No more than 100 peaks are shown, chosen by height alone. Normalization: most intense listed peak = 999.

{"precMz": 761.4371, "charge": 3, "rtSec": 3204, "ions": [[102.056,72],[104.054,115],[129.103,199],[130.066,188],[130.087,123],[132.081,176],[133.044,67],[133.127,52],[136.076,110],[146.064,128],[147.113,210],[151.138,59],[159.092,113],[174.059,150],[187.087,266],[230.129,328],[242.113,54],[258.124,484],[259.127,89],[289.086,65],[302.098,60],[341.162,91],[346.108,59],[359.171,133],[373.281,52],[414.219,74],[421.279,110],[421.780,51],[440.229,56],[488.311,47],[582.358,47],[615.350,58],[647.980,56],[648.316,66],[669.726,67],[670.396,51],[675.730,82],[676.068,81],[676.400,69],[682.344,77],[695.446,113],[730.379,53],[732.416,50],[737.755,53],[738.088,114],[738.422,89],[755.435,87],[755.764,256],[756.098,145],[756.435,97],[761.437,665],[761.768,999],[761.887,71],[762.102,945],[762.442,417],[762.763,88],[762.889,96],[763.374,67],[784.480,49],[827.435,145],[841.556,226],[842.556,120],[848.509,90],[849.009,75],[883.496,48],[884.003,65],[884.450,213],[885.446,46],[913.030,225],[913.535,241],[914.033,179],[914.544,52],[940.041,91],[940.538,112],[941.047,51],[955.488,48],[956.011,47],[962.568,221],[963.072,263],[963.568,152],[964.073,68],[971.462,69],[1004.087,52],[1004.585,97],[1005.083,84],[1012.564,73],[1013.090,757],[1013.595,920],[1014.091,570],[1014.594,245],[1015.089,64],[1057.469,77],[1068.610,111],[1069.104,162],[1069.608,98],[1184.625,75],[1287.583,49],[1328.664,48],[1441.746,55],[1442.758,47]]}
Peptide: AWTVEQLRSEQLPKKDIIK 99%
Modifications: none
Elemental formula: C103H172N28O30
Calculated monoisotopic mass: 2281.2794 Da
Mass error: +4.4 ppm
Share of listed intensity explained: 73%
Cleavages seen: 11 of 18
Organism: Homo sapiens
Interpreted peaks:
| m/z | ion |
|---|---|
| 102.056 | immonium E |
| 129.103 | y1-18 |
| 130.087 | y1-17 |
| 147.113 | y1 |
| 159.092 | immonium W |
| 230.129 | a2 |
| 258.124 | b2 |
| 259.127 | b2 M+1 |
| 341.162 | b3-18 |
| 359.171 | b3 |
| 373.281 | y3 |
| 421.279 | y7(2+) |
| 421.780 | y7(2+) M+1 |
| 440.229 | b4-18 |
| 488.311 | y4 |
| 582.358 | int(PKKDI) |
| 675.730 | y17(3+) |
| 676.068 | y17(3+) M+1 |
| 676.400 | y17(3+) M+2 |
| 695.446 | int(PKKDII) |
| 737.755 | y18(3+) |
| 738.088 | y18(3+) M+1 |
| 738.422 | y18(3+) M+2 |
| 755.435 | parent-18(3+) |
| 755.764 | parent-17(3+) |
| 756.098 | parent-17(3+) M+1 |
| 756.435 | parent-17(3+) M+2 |
| 761.437 | parent(3+) |
| 761.768 | parent(3+) M+1 |
| 762.102 | parent(3+) M+2 |
| 762.442 | parent(3+) M+3 |
| 784.480 | y13(2+) |
| 841.556 | y7 |
| 842.556 | y7 M+1 |
| 848.509 | y14(2+) |
| 849.009 | y14(2+) M+1 |
| 913.030 | y15(2+) |
| 913.535 | y15(2+) M+1 |
| 914.033 | y15(2+) M+2 |
| 962.568 | y16(2+) |
| 963.072 | y16(2+) M+1 |
| 963.568 | y16(2+) M+2 |
| 964.073 | y16(2+) M+3 |
| 1004.087 | y17-18(2+) |
| 1004.585 | y17-17(2+) |
| 1005.083 | y17-17(2+) M+1 |
| 1013.090 | y17(2+) |
| 1013.595 | y17(2+) M+1 |
| 1014.091 | y17(2+) M+2 |
| 1014.594 | y17(2+) M+3 |
| 1328.664 | b11 |
| 1441.746 | b12 |
| 1442.758 | b12 M+1 |

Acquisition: Source organism: Homo sapiens. Sample conditions: extract: whole proteome; method: triplex SILAC (light/medium/heavy), basic reversed-phase fractionation, Q Exactive; silac mix: light DMSO, medium lenalidomide 1 uM, heavy lenalidomide 10 uM; fraction: 11. Proteins were cut into peptides with trypsin. How were the ions fragmented? By HCD.